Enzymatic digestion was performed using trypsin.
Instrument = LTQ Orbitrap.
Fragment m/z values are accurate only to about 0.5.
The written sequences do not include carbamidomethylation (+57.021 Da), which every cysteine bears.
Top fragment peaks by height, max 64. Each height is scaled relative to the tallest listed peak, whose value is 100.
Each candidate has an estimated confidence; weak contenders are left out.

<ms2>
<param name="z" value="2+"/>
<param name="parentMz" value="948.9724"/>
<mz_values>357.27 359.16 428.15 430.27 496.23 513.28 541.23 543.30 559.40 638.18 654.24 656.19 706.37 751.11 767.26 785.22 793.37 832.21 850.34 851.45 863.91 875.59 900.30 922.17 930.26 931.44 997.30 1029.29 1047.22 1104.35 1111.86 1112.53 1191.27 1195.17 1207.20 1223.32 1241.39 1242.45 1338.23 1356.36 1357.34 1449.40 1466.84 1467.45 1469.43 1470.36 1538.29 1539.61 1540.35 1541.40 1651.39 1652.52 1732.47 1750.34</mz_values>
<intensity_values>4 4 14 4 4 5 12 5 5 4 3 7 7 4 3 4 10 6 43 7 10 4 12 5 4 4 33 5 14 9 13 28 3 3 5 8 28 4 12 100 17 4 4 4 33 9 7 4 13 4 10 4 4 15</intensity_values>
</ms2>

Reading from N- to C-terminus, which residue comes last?
K (lysine).

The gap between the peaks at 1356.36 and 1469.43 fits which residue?
Spacing 113.07 -> leucine or isoleucine (L/I), residue mass 113.08.

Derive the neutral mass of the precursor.
That works out to 1895.930 Da: (m/z − 1.00728) × 2.

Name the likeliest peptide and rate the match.
1. LGWAIDEDFGSFEALVK [99%]

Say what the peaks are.
359.16	y(3)
428.15	b(4)
430.27	y(4)
513.28	a(5)
541.23	b(5)
638.18	b(6)-H2O
656.19	b(6)
706.37	y(6)
767.26	b(7)-H2O
785.22	b(7)
793.37	y(7)
832.21	y(8)-H2O
850.34	y(8)
851.45	y(8) iso1
863.91	y(15)^2
900.30	b(8)
997.30	y(9)
1029.29	b(9)-H2O
1047.22	b(9)
1104.35	b(10)
1112.53	y(10)
1191.27	b(11)
1223.32	y(11)-H2O
1241.39	y(11)
1242.45	y(11) iso1
1338.23	b(12)
1356.36	y(12)
1357.34	y(12) iso1
1449.40	b(13)-H2O
1467.45	b(13)
1469.43	y(13)
1470.36	y(13) iso1
1538.29	b(14)
1540.35	y(14)
1541.40	y(14) iso1
1651.39	b(15)
1652.52	b(15) iso1
1732.47	b(16)-H2O
1750.34	b(16)

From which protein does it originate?
Superoxide dismutase [Mn], mitochondrial (SODA, Q43008), residues 125 to 141.

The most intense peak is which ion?
The signal at m/z 1356.36 is annotated y(12): the last 12 residues (DEDFGSFEALVK), charge 1+.